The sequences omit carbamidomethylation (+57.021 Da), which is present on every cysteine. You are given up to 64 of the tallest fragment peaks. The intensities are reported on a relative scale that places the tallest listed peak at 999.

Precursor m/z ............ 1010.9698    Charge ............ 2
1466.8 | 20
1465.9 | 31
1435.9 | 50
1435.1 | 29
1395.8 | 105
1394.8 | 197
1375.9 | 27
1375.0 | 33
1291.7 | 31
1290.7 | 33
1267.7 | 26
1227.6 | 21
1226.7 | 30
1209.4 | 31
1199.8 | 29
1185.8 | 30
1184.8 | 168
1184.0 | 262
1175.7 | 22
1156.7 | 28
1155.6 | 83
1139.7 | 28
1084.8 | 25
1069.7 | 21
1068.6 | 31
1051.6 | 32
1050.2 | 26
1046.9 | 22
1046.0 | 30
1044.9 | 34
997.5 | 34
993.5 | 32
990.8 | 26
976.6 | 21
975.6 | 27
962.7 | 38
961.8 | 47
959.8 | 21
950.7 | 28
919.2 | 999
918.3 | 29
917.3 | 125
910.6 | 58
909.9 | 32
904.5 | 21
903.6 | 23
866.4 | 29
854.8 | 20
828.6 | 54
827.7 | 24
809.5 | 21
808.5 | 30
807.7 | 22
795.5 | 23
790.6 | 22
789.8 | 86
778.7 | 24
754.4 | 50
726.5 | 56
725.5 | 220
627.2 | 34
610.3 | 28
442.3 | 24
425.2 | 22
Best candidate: ALPNCAPAASAGWGSSYQGR
Certainty: 99%
Lower-ranked matches: -
Mods: only the fixed ones; Chemical formula: C86H129N27O28S; Calculated monoisotopic mass: 2019.9221 Da; Error: +1.5 ppm; Explained intensity: 45%; Cleavage: one end was not made by the enzyme; Order not shown by the fragments: A1-L2, P3-C5, P7-A8, G12-W13, G14-R20
Explained peaks:
754.4: y7
795.5: b8
866.4: b9
919.2: y18++
997.5: y9
1051.6: y10-NH3
1068.6: y10
1069.7: y10 isotope
1155.6: y11
1156.7: y11 isotope
1226.7: y12
1227.6: y12 isotope
1267.7: b13
1394.8: y14
1395.8: y14 isotope
1465.9: y15
1466.8: y15 isotope

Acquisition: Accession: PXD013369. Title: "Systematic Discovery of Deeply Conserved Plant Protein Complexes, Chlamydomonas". The sample was taken from Chlamydomonas reinhardtii. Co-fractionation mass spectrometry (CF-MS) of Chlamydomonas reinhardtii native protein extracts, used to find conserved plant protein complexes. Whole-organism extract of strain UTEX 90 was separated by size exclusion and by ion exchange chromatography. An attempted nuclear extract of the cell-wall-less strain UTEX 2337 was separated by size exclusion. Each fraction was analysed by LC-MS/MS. Digest: trypsin. Low-resolution MS/MS; allow 0.5 m/z on fragment masses.